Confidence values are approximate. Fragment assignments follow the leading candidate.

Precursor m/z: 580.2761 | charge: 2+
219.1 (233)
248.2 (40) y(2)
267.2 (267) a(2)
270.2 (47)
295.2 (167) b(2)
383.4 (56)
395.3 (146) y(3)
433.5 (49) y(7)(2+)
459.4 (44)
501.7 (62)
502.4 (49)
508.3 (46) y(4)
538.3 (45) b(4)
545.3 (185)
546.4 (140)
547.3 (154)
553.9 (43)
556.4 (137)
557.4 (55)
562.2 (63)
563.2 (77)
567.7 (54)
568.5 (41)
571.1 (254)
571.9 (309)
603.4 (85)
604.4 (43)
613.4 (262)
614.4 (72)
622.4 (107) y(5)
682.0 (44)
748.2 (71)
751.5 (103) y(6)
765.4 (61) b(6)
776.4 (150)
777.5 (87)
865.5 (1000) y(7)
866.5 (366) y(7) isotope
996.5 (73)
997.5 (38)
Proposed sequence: YMNENIFTK
Reliability: 99%
Modifications: none
Matched intensity: 45%
Cleavages seen: 6 of 8
Precursor neutral mass: 1158.538 Da
Residues the ladder does not order: Y1-M2, T8-K9

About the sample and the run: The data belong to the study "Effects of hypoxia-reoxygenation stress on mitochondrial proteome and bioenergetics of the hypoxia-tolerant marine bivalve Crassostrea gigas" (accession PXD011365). The sample was sourced from Magallana gigas. The study asks how hypoxia-reoxygenation stress changes mitochondrial function and the mitochondrial proteome and phosphoproteome of the hypoxia-tolerant Pacific oyster. Gill mitochondria from oysters exposed to normoxia (control), 24 h hypoxia, or hypoxia followed by 1 h reoxygenation were analysed. Total mitochondrial proteome (n=3 per condition) and phosphoprotein-enriched fractions (n=5 per condition) were measured. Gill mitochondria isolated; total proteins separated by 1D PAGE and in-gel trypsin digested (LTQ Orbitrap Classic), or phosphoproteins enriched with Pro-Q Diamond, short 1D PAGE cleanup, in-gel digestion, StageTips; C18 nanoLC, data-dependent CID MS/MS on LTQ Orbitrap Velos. The digestion used trypsin. The fragment scans are low resolution (about ±0.5 m/z).